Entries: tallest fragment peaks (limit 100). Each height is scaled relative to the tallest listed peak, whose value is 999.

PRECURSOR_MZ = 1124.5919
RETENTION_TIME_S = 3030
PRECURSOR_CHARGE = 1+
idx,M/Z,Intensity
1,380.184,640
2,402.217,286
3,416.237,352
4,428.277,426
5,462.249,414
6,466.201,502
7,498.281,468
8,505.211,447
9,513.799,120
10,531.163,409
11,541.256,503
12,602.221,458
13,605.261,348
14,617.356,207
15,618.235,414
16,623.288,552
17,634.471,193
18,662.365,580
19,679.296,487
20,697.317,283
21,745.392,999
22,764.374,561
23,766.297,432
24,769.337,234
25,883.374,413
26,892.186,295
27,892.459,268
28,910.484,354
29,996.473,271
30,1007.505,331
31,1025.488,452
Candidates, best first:
1) KLWSETFDV	good
Modifications: none | Chemical formula: C53H77N11O16 | Theoretical neutral mass: 1123.5550 Da | Mass error: +26.4 ppm | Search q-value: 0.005 | Protein match: Rho guanine nucleotide exchange factor 3 (ARHGEF3, Q9NR81) | Organism: Homo sapiens | Neutral mass: 1123.585 Da | Residues whose order the peaks leave open: S4-T6
Fragment assignments: 380.18 = y3 | 428.28 = b3 | 498.28 = b4-NH3 | 679.30 = y6-H2O | 697.32 = y6 | 745.39 = b6 | 883.37 = y7 | 892.46 = b7 | 996.47 = y8 | 1007.51 = b8

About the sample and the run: The analysed material came from Homo sapiens. Sample details: material: pancreatic islets; clinical group: non-diabetic donor; treatment: none (untreated); extract: HLA class I-bound peptides (W6/32 immunoprecipitation). No digest: the peptides were measured without adding a protease. Acquisition instrument: timsTOF SCP.